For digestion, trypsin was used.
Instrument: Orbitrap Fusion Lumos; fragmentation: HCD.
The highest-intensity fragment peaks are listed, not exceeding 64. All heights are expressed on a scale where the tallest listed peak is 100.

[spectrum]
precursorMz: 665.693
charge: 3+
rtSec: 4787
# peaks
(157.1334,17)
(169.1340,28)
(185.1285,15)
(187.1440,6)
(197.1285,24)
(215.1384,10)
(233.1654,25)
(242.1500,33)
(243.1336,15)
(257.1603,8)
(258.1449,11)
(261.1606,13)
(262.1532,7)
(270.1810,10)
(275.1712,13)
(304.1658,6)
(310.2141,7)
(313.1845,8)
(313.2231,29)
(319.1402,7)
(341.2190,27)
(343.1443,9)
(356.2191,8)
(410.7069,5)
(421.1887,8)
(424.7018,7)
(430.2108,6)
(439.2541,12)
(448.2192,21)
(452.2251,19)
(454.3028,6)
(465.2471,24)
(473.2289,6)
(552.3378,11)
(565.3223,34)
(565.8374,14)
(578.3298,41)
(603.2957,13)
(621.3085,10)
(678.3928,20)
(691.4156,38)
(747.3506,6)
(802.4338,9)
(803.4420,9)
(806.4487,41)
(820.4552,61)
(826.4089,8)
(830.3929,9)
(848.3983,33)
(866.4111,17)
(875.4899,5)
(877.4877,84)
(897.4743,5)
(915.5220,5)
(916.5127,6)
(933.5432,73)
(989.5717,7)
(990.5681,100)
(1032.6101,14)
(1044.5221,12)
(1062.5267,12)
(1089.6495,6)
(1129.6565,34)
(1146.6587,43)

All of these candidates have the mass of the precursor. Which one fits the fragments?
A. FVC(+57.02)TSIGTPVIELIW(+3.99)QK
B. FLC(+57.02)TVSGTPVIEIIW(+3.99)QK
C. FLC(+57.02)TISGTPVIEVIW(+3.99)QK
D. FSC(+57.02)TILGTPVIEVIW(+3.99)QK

Final answer: B, FLC(+57.02)TVSGTPVIEIIW(+3.99)QK. Ion types: b and y; matched: 10 for A, 13 for B, 6 for C and 4 for D.

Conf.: probable, 90%
Labelled peaks:
- 933.54: y7
- 820.46: y6
- 578.33: y4
- 691.42: y5
- 1129.66: y9
- 848.40: b8-H2O
- 169.13: internal-PV-CO
- 233.17: a2
- 465.25: y3
- 197.13: internal-PV
- 448.22: y3-NH3
- 866.41: b8
- 243.13: internal-IE
- 1032.61: y8
- 275.17: y2
- 603.30: b5-H2O
- 261.16: b2
- 439.25: internal-PVIE
- 1062.53: b10
- 1044.52: b10-H2O
- 552.34: internal-PVIEI
- 258.14: y2-NH3
- 621.31: b5
- 215.14: internal-IE-CO
- 421.19: b3
- 257.16: y2-H2O
- 356.22: internal-IEI
- 319.14: internal-W(+3.99)Q
- 310.21: internal-PVI
- 916.51: y7-NH3
- 747.35: b7-H2O
- 304.17: internal-IW(+3.99)
- 915.52: y7-H2O